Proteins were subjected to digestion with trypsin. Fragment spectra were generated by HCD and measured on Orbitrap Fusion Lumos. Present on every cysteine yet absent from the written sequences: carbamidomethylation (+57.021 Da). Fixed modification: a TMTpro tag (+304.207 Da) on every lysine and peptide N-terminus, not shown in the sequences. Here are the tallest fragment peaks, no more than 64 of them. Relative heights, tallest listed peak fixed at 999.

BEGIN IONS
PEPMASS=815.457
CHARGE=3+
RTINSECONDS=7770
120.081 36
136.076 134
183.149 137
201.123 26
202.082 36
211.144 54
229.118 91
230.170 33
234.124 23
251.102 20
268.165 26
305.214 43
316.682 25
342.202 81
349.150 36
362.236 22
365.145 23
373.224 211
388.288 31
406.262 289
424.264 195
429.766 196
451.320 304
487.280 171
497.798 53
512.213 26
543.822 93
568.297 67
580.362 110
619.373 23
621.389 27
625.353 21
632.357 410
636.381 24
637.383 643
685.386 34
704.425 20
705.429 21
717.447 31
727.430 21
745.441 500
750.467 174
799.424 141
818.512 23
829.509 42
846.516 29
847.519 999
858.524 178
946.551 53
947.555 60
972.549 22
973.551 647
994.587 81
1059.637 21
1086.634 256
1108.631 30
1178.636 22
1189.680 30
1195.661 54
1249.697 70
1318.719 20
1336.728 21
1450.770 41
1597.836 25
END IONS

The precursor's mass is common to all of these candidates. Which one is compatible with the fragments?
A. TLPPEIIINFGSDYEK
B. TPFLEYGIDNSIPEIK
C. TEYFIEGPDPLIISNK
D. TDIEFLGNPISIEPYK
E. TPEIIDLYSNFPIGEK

E, namely TPEIIDLYSNFPIGEK. In terms of matched b and y ions, the counts are 3 for A, 2 for B, 2 for C, 2 for D and 20 for E.

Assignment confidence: confident
Explained peaks: 847.52 is y5, 973.55 is b6, 637.38 is y3, 745.44 is b4, 632.36 is b3, 451.32 is y1, 406.26 is b1, 1086.63 is b7, 424.26 is y5^2+, 858.52 is b5, 750.47 is y4, 183.15 is internal PI-CO, 136.08 is Y immonium, 580.36 is y2, 229.12 is internal ID, 994.59 is y6, 342.20 is internal IID, 1249.70 is b8, 568.30 is internal PEIID, 1195.66 is y8, 211.14 is internal PI, 497.80 is y6^2+, 305.21 is cleaved tag, 829.51 is y5-H2O, 1450.77 is b10, 202.08 is internal SN, 349.15 is internal SNF, 120.08 is F immonium, 717.45 is a4, 1108.63 is y7, 512.21 is internal YSNF, 201.12 is internal ID-CO, 268.17 is internal PIG, 1597.84 is b11, 365.15 is internal YSN, 619.37 is y3-H2O, 1178.64 is y8-NH3, 1336.73 is b9, 727.43 is b4-H2O, 251.10 is internal YS, 1318.72 is b9-H2O
Another precursor seems to contribute: TLQGLEIELQSQLSM[Oxidation]K (3+), giving 685.39 is y3, 704.43 is b4, 946.55 is b6, 1059.64 is b7